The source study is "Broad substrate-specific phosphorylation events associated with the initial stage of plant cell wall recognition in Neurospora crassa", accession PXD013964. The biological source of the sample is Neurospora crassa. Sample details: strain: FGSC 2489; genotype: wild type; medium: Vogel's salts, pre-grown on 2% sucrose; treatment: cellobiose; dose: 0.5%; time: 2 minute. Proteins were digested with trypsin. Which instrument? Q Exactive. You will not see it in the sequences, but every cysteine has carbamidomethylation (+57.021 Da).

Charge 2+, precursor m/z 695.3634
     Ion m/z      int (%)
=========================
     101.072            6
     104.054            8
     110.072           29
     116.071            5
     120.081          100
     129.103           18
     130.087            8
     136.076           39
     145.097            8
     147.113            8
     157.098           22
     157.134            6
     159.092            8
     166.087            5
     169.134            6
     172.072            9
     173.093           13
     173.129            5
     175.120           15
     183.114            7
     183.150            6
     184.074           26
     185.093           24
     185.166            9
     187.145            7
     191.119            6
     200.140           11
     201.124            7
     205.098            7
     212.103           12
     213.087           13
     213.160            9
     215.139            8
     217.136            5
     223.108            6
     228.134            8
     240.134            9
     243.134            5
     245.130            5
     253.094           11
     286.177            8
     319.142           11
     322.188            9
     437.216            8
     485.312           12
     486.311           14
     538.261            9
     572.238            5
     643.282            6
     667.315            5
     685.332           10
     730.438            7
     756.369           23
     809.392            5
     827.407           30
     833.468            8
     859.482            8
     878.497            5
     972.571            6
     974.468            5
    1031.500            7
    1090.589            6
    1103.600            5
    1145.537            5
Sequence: ALHDTFAAFGNIL
Est. probability: 99%
Could also be: none close
Elemental formula: C65H96N16O18
Monoisotopic mass: 1388.7089 Da
Share of listed intensity explained: 36%
Backbone bonds with an ion: 9 of 12
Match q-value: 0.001
Source protein: Polyadenylate-binding protein, cytoplasmic and nuclear (pabp-1, Q7S6N6)
Position in protein: 163-175
Species: Neurospora crassa
Observed mass: 1388.712 Da
Residues the ladder does not order: A1-H3
Ion assignments: 110.072 -> H immonium; 120.081 -> F immonium; 157.134 -> a2; 319.142 -> internal-FGN; 322.188 -> b3; 437.216 -> b4; 538.261 -> b5; 667.315 -> b6-H2O; 685.332 -> b6; 756.369 -> b7; 809.392 -> b8-H2O; 827.407 -> b8; 974.468 -> b9; 1031.500 -> b10; 1145.537 -> b11